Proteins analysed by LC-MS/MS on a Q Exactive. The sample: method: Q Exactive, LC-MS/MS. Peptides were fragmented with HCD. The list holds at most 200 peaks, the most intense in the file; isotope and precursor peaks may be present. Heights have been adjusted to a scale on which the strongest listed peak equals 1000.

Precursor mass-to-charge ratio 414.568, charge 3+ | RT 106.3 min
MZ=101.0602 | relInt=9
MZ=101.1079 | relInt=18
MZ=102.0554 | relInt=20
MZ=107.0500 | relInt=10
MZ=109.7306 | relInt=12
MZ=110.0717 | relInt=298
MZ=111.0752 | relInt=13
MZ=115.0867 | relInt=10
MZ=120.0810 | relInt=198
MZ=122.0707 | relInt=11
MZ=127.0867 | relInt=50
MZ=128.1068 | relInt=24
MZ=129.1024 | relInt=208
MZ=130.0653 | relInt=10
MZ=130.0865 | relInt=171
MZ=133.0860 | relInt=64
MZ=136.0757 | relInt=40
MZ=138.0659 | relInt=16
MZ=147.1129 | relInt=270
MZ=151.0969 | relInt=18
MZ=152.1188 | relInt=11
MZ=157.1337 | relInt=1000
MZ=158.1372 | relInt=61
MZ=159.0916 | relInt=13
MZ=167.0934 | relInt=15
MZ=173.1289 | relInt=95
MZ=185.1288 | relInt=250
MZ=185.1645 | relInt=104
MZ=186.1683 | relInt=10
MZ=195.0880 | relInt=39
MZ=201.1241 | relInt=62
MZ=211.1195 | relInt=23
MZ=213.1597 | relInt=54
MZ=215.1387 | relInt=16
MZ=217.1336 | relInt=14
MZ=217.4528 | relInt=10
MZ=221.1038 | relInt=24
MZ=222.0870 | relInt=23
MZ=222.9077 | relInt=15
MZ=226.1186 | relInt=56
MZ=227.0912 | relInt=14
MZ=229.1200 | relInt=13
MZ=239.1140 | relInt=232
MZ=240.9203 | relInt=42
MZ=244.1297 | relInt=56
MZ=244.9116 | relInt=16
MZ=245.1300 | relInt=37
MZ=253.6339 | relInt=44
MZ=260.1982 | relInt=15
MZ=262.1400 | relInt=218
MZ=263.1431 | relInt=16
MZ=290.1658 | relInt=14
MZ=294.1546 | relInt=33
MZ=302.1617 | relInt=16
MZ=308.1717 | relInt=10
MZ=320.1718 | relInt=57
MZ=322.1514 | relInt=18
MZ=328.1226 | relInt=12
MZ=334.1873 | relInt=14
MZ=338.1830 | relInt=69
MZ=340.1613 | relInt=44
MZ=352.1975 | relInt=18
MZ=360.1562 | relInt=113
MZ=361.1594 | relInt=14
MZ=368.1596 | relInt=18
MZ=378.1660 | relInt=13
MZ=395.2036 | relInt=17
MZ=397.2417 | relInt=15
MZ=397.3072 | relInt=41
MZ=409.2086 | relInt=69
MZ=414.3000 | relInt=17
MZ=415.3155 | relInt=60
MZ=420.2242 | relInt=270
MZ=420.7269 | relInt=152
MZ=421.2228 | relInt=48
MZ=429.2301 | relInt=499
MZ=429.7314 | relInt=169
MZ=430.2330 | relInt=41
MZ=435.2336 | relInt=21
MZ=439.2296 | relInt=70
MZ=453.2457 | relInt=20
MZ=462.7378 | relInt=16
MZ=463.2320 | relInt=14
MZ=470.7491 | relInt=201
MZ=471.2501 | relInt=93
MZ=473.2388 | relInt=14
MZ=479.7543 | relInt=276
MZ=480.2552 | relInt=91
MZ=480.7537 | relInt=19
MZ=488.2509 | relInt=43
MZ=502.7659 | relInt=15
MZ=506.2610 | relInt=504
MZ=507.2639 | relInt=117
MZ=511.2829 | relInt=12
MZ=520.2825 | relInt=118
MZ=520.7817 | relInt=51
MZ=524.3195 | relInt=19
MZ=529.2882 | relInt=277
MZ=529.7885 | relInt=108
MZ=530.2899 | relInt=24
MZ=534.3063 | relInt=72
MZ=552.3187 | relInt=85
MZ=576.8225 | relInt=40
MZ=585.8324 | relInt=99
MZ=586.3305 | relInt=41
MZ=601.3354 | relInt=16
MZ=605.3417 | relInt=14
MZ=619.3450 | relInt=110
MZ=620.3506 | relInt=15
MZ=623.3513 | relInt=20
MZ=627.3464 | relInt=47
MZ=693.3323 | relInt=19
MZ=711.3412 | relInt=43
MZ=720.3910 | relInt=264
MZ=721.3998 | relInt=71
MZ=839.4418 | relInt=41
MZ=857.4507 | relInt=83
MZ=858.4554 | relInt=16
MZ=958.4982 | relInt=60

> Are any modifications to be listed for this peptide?
No, there is none to report.

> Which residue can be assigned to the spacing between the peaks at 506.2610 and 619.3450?
The step is 113.0840; leucine or isoleucine (L/I) has residue mass 113.0841 and matches it.

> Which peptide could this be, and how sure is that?
- ALVTHTLPFDK, confident, 99%

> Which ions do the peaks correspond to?
  101.11 imm(K)
  110.07 imm(H)
  111.08 imm(H) 13C
  120.08 imm(F)
  129.10 y1-H2O
  130.09 y1-NH3
  147.11 y1
  157.13 a2
  158.14 a2 13C
  173.13 VT-CO internal
  185.13 b2
  185.16 LV-CO internal
  186.17 LV-CO internal 13C
  201.12 VT internal
  211.12 TH-CO internal
  213.16 LV internal
  215.14 TL internal
  217.13 PF-CO internal
  221.10 TH-H2O internal
  239.11 TH internal
  244.13 y2-H2O
  245.13 PF internal
  253.63 y4^2+
  262.14 y2
  263.14 y2 13C
  320.17 y8^3+
  322.15 THT-H2O internal
  334.19 HTL-H2O internal
  338.18 VTH internal
  340.16 THT internal
  352.20 HTL internal
  360.16 PFD internal
  361.16 PFD internal 13C
  409.21 y3
  420.22 y7-H2O^2+
  420.73 y7-H2O^2+ 13C
  429.23 y7^2+
  429.73 y7^2+ 13C
  430.23 y7^2+ 13C2
  439.23 VTHT internal
  453.25 THTL internal
  470.75 y8-H2O^2+
  471.25 y8-H2O^2+ 13C
  473.24 LPFD internal
  479.75 y8^2+
  480.26 y8^2+ 13C
  480.75 y8^2+ 13C2
  488.25 y4-H2O
  506.26 y4
  507.26 y4 13C
  520.28 y9-H2O^2+
  520.78 y9-H2O^2+ 13C
  529.29 y9^2+
  529.79 y9^2+ 13C
  530.29 y9^2+ 13C2
  576.82 y10-H2O^2+
  585.83 y10^2+
  586.33 y10^2+ 13C
  601.34 y5-H2O
  605.34 b6-H2O
  619.35 y5
  620.35 y5 13C
  623.35 b6
  720.39 y6
  721.40 y6 13C
  839.44 y7-H2O
  857.45 y7
  858.46 y7 13C
  958.50 y8